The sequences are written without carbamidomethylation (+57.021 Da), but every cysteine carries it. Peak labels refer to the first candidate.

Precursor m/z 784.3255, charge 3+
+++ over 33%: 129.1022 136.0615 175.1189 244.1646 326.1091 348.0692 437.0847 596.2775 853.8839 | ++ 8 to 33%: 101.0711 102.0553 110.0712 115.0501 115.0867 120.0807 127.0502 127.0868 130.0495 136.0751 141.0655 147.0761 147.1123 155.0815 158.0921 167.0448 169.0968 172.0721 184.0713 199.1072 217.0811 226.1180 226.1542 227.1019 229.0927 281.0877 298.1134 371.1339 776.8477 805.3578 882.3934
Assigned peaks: 115.0501 = b2, 120.0807 = immonium F, 136.0751 = immonium Y, 158.0921 = y1-NH3, 172.0721 = b3, 175.1189 = y1, 229.0927 = b4, 326.1091 = b5-NH3, 596.2775 = y6, 776.8477 = y16-H3PO4++, 805.3578 = y17-H3PO4++, 853.8839 = y18-H3PO4++, 882.3934 = y19-H3PO4++
Putative peptide: GGGGNFGPGPGSNFRGGS[+79.9663]DGYGSGR
Probability correct: 0.60
Not ruled out: GGGGNFGPGPGS[+79.9663]NFRGGSDGYGSGR (prob. 0.30)
Protein: Heterogeneous nuclear ribonucleoproteins A2/B1 (HNRNPA2B1, P22626)
Protein positions: 214-238
Measured neutral mass: 2349.955 Da

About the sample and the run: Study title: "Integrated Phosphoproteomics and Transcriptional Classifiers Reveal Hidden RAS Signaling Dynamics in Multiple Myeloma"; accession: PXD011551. Source species: Homo sapiens. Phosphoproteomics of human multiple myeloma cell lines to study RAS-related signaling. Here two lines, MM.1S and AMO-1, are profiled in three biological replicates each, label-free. Sample conditions: health: multiple myeloma; strain: MM.1S; extract: phosphopeptide enrichment (Fe3+-IMAC). Digested with trypsin. Spectra from Q Exactive Plus, fragmentation method HCD.